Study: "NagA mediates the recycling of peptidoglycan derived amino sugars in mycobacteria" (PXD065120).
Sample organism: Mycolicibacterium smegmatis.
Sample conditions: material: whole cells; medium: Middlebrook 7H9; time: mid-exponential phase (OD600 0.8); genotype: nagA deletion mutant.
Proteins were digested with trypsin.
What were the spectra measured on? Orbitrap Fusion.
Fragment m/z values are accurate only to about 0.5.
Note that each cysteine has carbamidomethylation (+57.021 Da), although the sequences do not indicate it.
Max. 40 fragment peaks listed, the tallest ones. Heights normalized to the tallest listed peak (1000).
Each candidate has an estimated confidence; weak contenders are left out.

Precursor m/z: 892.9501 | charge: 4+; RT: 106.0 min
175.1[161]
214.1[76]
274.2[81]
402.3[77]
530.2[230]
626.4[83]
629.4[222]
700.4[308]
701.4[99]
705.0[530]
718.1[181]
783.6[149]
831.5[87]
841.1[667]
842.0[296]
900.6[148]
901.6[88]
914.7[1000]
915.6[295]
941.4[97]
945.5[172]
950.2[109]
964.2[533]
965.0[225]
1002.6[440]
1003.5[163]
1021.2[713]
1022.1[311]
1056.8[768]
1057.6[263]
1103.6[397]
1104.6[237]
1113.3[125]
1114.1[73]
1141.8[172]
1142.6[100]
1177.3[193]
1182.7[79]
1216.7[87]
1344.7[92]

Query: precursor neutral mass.
3567.771 Da, calculated as (m/z − 1.00728) × 4.

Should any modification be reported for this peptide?
No modification to report.

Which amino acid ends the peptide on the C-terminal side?
Arginine, symbol R.

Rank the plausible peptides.
  RGAEVLWEQLHDMDFVNALGALTGNMAVQQVR - firm

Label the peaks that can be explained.
b15 2+ 914.7
b18 2+ 1056.8
b17 2+ 1021.2
b14 2+ 841.1
b16 2+ 964.2
b18 3+ 705.0
y9 1002.6
y10 1103.6
y6 700.4
y10 iso1 1104.6
y4 530.2
y5 629.4
b21 2+ 1177.3
b12 2+ 718.1
y8 945.5
b20 2+ 1141.8
y9 iso1 1003.5
y1 175.1
b13 2+ 783.6
b19 2+ 1113.3
y6 iso1 701.4
b8 941.4
y13 1344.7
y7 831.5
y11 1216.7
b6 626.4
y2 274.2
b10 1182.7
y3 402.3
b2 214.1

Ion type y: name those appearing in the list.
y1, y2, y3, y4, y5, y6, y7, y8, y9, y10, y11 and y13.

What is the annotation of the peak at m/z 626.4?
Ion b6 is the peak at m/z 626.4: the first 6 residues (RGAEVL), charge 1+.